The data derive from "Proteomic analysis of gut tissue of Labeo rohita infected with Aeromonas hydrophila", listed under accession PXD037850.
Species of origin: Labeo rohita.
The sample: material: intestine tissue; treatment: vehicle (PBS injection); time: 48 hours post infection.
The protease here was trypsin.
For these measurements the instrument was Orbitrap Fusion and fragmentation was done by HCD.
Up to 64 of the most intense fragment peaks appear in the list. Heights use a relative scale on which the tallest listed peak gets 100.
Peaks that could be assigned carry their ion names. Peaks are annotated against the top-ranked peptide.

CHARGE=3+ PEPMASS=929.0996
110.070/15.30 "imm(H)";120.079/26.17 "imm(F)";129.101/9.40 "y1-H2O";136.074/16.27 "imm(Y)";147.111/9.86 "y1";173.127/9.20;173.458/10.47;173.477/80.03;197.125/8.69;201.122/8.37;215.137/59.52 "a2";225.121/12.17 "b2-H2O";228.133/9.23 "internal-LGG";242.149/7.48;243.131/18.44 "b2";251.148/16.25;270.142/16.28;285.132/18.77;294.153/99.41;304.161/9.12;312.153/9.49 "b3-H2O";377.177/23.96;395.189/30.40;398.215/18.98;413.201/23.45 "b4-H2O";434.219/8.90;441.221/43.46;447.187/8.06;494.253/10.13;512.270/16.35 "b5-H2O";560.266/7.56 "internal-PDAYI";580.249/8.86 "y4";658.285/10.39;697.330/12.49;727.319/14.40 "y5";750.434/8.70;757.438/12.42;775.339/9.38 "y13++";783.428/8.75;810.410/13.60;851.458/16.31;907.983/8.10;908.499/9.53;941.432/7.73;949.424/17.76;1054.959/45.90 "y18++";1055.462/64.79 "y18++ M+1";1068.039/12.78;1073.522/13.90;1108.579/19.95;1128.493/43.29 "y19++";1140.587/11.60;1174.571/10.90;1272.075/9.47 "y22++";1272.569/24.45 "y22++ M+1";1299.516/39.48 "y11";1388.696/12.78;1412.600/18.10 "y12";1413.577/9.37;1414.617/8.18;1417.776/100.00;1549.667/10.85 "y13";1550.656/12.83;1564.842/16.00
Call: EISTVFPDAYIHLGGDEVDFSC[Carbamidomethyl]WK (confidence 0.90)
Precursor error: +1.0 ppm
Share of listed intensity explained: 40%
Neutral mass: 2784.277 Da
Order not fixed by the main ion series: E1-I2, S3-V5, P7-I11, G14-D19, S21-W23